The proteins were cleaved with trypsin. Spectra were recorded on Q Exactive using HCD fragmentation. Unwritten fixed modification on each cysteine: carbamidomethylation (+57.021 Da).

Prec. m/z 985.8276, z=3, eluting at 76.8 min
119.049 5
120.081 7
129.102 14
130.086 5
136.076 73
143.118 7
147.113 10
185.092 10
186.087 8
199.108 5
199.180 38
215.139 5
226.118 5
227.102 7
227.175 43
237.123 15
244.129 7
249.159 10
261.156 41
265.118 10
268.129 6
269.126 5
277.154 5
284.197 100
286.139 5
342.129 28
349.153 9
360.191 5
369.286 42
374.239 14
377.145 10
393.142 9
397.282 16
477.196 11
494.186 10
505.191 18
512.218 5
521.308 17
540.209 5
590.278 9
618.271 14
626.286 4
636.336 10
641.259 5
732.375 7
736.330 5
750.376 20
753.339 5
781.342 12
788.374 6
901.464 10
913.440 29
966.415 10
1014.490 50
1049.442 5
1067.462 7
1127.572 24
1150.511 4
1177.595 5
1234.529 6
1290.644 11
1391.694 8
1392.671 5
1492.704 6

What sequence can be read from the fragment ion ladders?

With m/z 985.8276 and charge 3+, the precursor has a neutral mass of 2954.461 Da.

The y series goes from the C-terminus, and its starting value is water plus a proton (19.018):
y1 147.113: +128.095 = K
y2 261.156: +114.043 = N
y3 374.239: +113.083 = L/I
y4 521.308: +147.069 = F
y5 636.336: +115.028 = D
y6 750.376: +114.040 = N
y7 913.440: +163.064 = Y
y8 1014.490: +101.050 = T
y9 1127.572: +113.082 = L/I
y10 1290.644: +163.072 = Y
y11 1391.694: +101.050 = T
Step from the final y ion to the whole peptide (MH+): 1563.77 = an unresolved gap

With a proton (1.007) as the starting point, the b ladder from the N-terminus reads:
b2 227.175: +226.168 = tentatively L/I + L/I
b3 284.197: +57.022 = G
b4 397.282: +113.085 = L/I
b 901.464: +504.182 = an unresolved gap

b 901.464 plus y 1391.694 differs from the neutral mass plus two protons by 663.32 = an unresolved gap

Together the steps give (226.168 Da)GL(504.182 Da)(663.32 Da)TYLTYNDFLNK, with each open stretch written as its mass. L = Leu or Ile.

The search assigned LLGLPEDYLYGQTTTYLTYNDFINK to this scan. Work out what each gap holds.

- LL: calculated 226.168, observed 226.168
- PEDY: calculated 504.186, observed 504.182
- LYGQTT: calculated 663.323, observed 663.32
Calculated mass 2954.459 Da; observed 2954.461 Da.

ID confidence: 99%
Fragment matches: 120.08 (immonium F) | 129.10 (y1-H2O) | 130.09 (y1-NH3) | 136.08 (immonium Y) | 147.11 (y1) | 186.09 (int(GQ)) | 199.11 (int(PE-CO)) | 199.18 (a2) | 215.14 (int(LT)) | 227.10 (int(PE)) | 227.18 (b2) | 237.12 (int(TY-CO)) | 244.13 (y2-NH3) | 249.16 (int(YL-CO)) | 261.16 (y2) | 265.12 (int(TY)) | 277.15 (int(YL)) | 284.20 (b3) | 342.13 (int(PED)) | 349.15 (int(YGQ)) | 369.29 (a4) | 374.24 (y3) | 377.15 (int(NDF)) | 393.14 (int(YND)) | 397.28 (b4) | 494.19 (int(TYND)) | 505.19 (int(PEDY)) | 521.31 (y4) | 540.21 (int(YNDF)) | 636.34 (y5) | 750.38 (y6) | 781.34 (int(PEDYLY)) | 901.46 (b8) | 913.44 (y7) | 1014.49 (y8) | 1127.57 (y9) | 1290.64 (y10) | 1391.69 (y11)